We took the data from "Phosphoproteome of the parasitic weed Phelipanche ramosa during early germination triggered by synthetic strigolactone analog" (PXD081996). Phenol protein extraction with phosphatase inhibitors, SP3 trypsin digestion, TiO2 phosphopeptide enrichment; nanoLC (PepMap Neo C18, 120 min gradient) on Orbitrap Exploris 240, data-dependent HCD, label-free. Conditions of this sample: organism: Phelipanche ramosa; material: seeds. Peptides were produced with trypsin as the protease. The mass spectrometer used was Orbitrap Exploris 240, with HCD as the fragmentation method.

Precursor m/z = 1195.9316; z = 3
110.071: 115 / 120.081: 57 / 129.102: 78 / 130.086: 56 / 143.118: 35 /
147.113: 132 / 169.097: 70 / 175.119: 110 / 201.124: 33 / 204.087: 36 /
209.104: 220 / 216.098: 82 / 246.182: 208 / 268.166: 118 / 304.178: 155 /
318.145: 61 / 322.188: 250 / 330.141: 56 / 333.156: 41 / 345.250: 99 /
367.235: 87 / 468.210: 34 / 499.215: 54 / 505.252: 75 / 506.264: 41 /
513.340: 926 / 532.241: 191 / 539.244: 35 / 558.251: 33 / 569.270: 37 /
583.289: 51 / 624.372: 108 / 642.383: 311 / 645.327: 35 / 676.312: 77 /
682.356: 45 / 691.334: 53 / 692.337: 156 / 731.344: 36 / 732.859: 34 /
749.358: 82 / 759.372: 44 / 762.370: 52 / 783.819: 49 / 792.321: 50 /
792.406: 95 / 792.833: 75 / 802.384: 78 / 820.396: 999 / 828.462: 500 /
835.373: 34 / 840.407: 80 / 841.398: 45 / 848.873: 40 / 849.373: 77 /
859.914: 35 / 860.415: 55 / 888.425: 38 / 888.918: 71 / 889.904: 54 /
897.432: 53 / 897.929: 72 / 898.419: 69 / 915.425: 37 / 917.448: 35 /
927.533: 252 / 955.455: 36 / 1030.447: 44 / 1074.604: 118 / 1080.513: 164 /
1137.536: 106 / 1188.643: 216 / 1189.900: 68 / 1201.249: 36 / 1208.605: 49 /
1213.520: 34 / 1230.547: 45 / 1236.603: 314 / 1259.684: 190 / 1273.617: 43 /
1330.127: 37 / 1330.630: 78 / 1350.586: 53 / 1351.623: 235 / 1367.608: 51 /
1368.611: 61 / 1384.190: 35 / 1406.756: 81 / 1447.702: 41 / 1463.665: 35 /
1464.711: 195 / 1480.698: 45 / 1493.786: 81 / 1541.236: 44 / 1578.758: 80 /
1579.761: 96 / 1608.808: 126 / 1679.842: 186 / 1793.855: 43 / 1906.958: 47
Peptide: HALPSGEGAPYGVDINTGGIADSFANFVWEPAVVK (confidence 99%)
Monoisotopic mass: 3584.7576 Da | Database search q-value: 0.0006 | Precursor neutral mass: 3584.773 Da | Order not shown by the fragments: H1-A2, P4-E7, P31-A32
Interpreted peaks: 147.113 [y1] | 246.182 [y2] | 345.250 [y3] | 513.340 [y5] | 642.383 [y6] | 828.462 [y7] | 927.533 [y8] | 1074.604 [y9] | 1188.643 [y10] | 1259.684 [y11] | 1406.756 [y12] | 1493.786 [y13] | 1608.808 [y14] | 1679.842 [y15] | 209.104 [b2] | 322.188 [b3] | 692.337 [b7] | 749.358 [b8] | 820.396 [b9] | 917.448 [b10] | 1080.513 [b11] | 1137.536 [b12] | 569.270 [b12(2+)] | 1236.603 [b13] | 1351.623 [b14] | 676.312 [b14(2+)] | 1464.711 [b15] | 732.859 [b15(2+)] | 1578.758 [b16] | 840.407 [b17(2+)] | 1793.855 [b19] | 897.432 [b19(2+)] | 1330.127 [b27(2+)] | 129.102 [y1-18] | 130.086 [y1-17] | 624.372 [y6-18] | 304.178 [b3-18] | 731.344 [b8-18] | 802.384 [b9-18] | 859.914 [b18-18(2+)] | 888.425 [b19-18(2+)] | 888.918 [b19-17(2+)] | 792.406 [a9] | 1208.605 [a13] | 169.097 [int AP] | 216.098 [int NT] | 268.166 [int PAV] | 318.145 [int PYG] | 330.141 [int NTGG] | 333.156 [int FAN] | 367.235 [int PAVV] | 499.215 [int PSGEGA] | 532.241 [int PYGVD] | 645.327 [int PYGVDI] | 110.071 [immonium H] | 120.081 [immonium F] | 860.415 [b18-18(2+) isotope] | 897.929 [b19(2+) isotope] | 1330.630 [b27(2+) isotope] | 1579.761 [b16 isotope]